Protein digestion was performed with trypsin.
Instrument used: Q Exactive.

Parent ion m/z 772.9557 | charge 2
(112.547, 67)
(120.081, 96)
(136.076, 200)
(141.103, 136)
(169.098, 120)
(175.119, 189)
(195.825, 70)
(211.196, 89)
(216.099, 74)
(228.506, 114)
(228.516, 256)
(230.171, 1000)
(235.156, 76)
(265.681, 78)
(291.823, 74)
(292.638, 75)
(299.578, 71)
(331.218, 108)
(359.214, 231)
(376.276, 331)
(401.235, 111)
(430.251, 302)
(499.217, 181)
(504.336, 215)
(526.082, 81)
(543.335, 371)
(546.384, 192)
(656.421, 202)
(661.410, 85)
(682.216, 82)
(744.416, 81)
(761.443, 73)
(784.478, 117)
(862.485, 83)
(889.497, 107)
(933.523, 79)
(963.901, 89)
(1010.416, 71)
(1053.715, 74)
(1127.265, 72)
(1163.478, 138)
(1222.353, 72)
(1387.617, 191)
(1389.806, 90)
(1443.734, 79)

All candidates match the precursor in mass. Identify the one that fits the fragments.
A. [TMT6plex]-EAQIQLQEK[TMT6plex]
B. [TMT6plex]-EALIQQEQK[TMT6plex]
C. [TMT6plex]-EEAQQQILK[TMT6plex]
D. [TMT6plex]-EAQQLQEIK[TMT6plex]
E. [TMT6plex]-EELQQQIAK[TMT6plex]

Answer B: [TMT6plex]-EALIQQEQK[TMT6plex]. Ion matches (b and y): 3 for A, 9 for B, 2 for C, 3 for D and 2 for E.

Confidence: confident
Annotated peaks:
m/z 230.171: intact tag
m/z 543.335: b3+
m/z 376.276: y1+
m/z 430.251: b2+
m/z 359.214: b1+
m/z 504.336: y2+
m/z 656.421: b4+
m/z 784.478: b5+
m/z 331.218: a1+
m/z 889.497: y5+
m/z 744.416: y4-NH3+
m/z 761.443: y4+